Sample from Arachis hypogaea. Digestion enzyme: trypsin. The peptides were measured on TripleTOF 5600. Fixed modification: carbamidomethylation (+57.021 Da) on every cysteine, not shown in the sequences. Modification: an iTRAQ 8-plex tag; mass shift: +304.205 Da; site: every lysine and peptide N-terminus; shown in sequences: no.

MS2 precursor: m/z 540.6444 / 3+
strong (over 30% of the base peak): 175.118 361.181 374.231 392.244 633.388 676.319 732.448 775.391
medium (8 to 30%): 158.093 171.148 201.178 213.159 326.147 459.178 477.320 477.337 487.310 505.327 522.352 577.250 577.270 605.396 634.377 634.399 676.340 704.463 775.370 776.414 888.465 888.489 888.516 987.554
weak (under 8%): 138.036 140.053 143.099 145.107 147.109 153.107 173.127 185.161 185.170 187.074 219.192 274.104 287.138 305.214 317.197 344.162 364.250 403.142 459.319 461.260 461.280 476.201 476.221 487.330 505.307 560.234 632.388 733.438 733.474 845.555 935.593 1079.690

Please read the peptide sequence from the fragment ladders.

The precursor ion at m/z 540.6444 carries charge 3+, so its neutral mass is 1618.911 Da.

Take water plus a proton (19.018) as the start and read the y series from the C-terminus:
y1 175.118: +156.100 = R
y(n) 361.181: +186.063 = a gap that could be W, or A + D, or E + G
y(n) 476.201: +115.020 = D
y(n) 577.250: +101.049 = T
y(n) 676.319: +99.069 = V
y(n) 775.391: +99.072 = V
y(n) 888.489: +113.098 = L/I
y(n) 987.554: +99.065 = V
From the last y ion up to MH+: 632.36 = an unassigned stretch

The b ladder begins at 1.007 (a proton) and is read from the N-terminus:
b1 392.244: +391.237 = S with the terminal +304.21
b2 505.327: +113.083 = L/I
b3 633.388: +128.061 = Q
b4 732.448: +99.060 = V

Reading, N- to C-terminus: SLQVLVVTD<186.063>R (unresolved stretches are given as masses). Read L as L or I.

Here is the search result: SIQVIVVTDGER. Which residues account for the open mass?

- GE: calculated 186.064, observed 186.063
Peptide mass: 1618.920 Da (calculated).

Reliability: high
Assigned peaks: 633.39: b(3), 361.18: y(3), 392.24: b(1), 732.45: b(4), 175.12: y(1), 676.32: y(6), 775.39: y(7), 505.33: b(2), 577.25: y(5), 605.40: a(3), 213.16: VI internal, 158.09: y(1)-NH3, 487.31: b(2)-H2O, 477.34: a(2), 888.49: y(8), 704.46: a(4), 987.55: y(9), 459.18: y(4)-NH3, 845.56: b(5), 344.16: y(3)-NH3, 560.23: y(5)-NH3, 287.14: y(2)-NH3, 364.25: a(1), 476.20: y(4), 403.14: TDGE internal, 305.21: cleaved tag, 274.10: TDG internal